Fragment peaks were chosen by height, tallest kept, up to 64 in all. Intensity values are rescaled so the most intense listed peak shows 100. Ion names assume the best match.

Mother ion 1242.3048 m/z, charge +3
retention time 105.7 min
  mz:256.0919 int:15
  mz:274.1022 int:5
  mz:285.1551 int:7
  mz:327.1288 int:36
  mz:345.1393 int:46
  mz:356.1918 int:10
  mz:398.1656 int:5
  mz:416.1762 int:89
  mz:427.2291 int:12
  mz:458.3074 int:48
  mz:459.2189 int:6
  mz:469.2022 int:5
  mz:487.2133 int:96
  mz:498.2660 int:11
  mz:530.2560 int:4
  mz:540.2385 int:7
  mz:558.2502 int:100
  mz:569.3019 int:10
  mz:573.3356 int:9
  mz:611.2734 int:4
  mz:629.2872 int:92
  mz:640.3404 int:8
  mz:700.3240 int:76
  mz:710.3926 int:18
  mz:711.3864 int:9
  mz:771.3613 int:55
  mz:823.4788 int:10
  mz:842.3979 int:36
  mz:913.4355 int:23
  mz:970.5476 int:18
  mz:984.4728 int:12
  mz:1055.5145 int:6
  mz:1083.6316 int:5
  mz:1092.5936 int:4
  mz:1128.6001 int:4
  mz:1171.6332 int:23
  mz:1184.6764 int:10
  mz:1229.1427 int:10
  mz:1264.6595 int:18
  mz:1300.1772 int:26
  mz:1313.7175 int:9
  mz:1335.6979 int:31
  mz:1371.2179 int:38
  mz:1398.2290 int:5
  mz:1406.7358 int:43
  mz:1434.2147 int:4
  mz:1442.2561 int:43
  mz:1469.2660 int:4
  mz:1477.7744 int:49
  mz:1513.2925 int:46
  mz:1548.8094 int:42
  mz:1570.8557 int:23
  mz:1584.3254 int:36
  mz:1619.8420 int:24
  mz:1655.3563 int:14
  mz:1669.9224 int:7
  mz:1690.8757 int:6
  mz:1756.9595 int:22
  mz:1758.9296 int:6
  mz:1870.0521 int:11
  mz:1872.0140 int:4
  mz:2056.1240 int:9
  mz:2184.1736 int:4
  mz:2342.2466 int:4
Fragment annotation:
458.3074	y4
573.3356	y5 +D
710.3926	y6 +H
823.4788	y7 +L
970.5476	y8 +F
1083.6316	y9 +I
1184.6764	y10 +T
1313.7175	y11 +E
1570.8557	y13 +KE
1669.9224	y14 +V
1756.9595	y15 +S
1870.0521	y16 +L
2056.1240	y17 +W
2184.1736	y18 +Q
1092.5936	y18++
2342.2466	y20 +SA
1171.6332	y20++
1229.1427	y21++ +D
1264.6595	y22++ +A
1300.1772	y23++ +A
1335.6979	y24++ +A
1371.2179	y25++ +A
1406.7358	y26++ +A
1442.2561	y27++ +A
1477.7744	y28++ +A
1513.2925	y29++ +A
1548.8094	y30++ +A
1584.3254	y31++ +A
1619.8420	y32++ +A
1655.3563	y33++ +A
1690.8757	y34++ +A
274.1022	b3 +(ac)-GSS
345.1393	b4 +A
416.1762	b5 +A
487.2133	b6 +A
558.2502	b7 +A
629.2872	b8 +A
700.3240	b9 +A
771.3613	b10 +A
842.3979	b11 +A
913.4355	b12 +A
984.4728	b13 +A
1055.5145	b14 +A
1398.2290	y26-NH3++
1469.2660	y28-NH3++
256.0919	b3-H2O
327.1288	b4-H2O
398.1656	b5-H2O
469.2022	b6-H2O
540.2385	b7-H2O
611.2734	b8-H2O
459.2189	a6
530.2560	a7
285.1551	int(AAAA)
Suggested sequence: (ac)-GSSAAAAAAAAAAAAAADSAQWLSVKEETIFLHDGLIR
How sure: firm, 99%
Modifications: acetylation on the N-terminus | Chemical formula: C163H258N46O54 | Calculated monoisotopic mass: 3723.8857 Da | Precursor mass error: +1.9 ppm | Cleavages seen: 30 of 37 | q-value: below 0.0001 | Organism: Mus musculus | Neutral mass: 3723.893 Da | Residues whose order the peaks leave open: G1-S3, S19-A20, K26-E27, G35-R38

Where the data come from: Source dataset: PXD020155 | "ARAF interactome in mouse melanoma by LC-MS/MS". The sample is from Mus musculus. Recorded for this sample: strain: NRAS-mutated mouse melanoma cells; material: cultured melanoma cells; medium: HAM F-12 with 10% fetal bovine serum; extract: anti-ARAF immunoprecipitation, on-bead tryptic digest. The peptides result from digestion with trypsin. Fragment spectra were generated by HCD and measured on Q Exactive HF-X.